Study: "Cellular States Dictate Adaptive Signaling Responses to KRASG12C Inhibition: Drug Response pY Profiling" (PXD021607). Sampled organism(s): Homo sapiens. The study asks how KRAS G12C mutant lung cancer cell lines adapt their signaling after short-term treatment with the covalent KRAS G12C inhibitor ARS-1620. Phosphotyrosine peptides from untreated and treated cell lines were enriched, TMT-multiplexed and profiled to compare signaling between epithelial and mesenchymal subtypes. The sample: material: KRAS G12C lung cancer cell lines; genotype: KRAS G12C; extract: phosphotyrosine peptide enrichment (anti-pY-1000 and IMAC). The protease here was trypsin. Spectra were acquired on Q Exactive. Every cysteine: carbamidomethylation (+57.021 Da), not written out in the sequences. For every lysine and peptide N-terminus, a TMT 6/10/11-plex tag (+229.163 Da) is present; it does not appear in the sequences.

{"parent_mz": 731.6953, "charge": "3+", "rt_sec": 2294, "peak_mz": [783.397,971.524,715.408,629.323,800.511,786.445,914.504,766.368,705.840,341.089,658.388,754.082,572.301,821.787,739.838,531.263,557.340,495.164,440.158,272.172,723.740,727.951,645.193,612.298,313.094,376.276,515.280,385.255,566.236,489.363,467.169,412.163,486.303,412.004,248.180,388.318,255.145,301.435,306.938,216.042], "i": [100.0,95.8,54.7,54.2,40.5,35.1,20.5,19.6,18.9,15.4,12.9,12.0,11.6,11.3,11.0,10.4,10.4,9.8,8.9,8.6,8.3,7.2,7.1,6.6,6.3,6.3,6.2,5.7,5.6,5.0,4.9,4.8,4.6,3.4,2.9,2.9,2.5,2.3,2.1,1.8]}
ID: NGNGGPGPY(ph)VGQAGTATLPR (0.99)
PTMs: phosphorylation on Y9
Elemental formula: C88[13C]4H147N27[15N]O32P
Error: +2.8 ppm
Intensity explained: 78%
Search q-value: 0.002
Protein: Catenin delta-1 (CTNND1, O60716)
Taxon: Homo sapiens
Observed mass: 2192.064 Da
Order taken from the database: N1-N3, P6-G7, P8-V10, P19-R20
What each peak is:
Imm-Y(ph): 216.04
y2-NH3: 255.15
y2: 272.17
int(PY(ph)-CO): 313.09
int(PY(ph)): 341.09
y3: 385.26
int(PY(ph)V): 440.16
y4: 486.30
int(PGPY(ph)): 495.16
b3: 515.28
y5: 557.34
b4: 572.30
b5-NH3: 612.30
b5: 629.32
y6: 658.39
y13 2+: 705.84
y7: 715.41
b7-NH3: 766.37
b7: 783.40
y8: 786.45
y9: 914.50
y10: 971.52